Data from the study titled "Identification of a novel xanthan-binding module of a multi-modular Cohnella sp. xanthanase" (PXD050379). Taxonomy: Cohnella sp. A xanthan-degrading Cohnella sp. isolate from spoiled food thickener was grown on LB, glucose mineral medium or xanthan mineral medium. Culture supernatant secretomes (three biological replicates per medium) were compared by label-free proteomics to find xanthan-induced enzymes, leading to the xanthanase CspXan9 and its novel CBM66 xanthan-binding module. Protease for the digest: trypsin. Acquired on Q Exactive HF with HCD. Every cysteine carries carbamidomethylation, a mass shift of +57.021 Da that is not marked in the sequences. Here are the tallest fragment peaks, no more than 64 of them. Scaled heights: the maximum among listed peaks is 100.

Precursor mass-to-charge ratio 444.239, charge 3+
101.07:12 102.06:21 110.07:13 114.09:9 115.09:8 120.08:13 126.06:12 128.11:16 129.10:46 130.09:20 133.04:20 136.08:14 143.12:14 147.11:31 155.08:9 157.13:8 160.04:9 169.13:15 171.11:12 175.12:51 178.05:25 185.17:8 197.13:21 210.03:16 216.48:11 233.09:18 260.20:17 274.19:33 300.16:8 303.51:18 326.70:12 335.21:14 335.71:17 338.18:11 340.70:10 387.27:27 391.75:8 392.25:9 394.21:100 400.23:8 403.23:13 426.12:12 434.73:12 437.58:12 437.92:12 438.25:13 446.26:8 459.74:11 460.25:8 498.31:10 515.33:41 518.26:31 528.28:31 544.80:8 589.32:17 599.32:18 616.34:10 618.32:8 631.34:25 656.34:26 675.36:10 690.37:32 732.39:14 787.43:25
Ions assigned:
175.12	y1
274.19	y2
387.27	y3
515.33	y4
675.36	y5
338.18	y5^2
732.39	y6
528.28	b4
599.32	b5
300.16	b5^2
656.34	b6
498.31	y4-NH3
101.07	immonium Q
102.06	immonium E
133.04	immonium C(cam)
Ranked matches:
1. RLEEAGCQIVR: more likely than not
2. RLEEAGCQLVR: less likely
Observed mass: 1329.695 Da
Likely also present: DRKPTVLDEVR (3+, m/z 443.25): b3 400.23, y3 403.23, y4 518.26, y5 631.34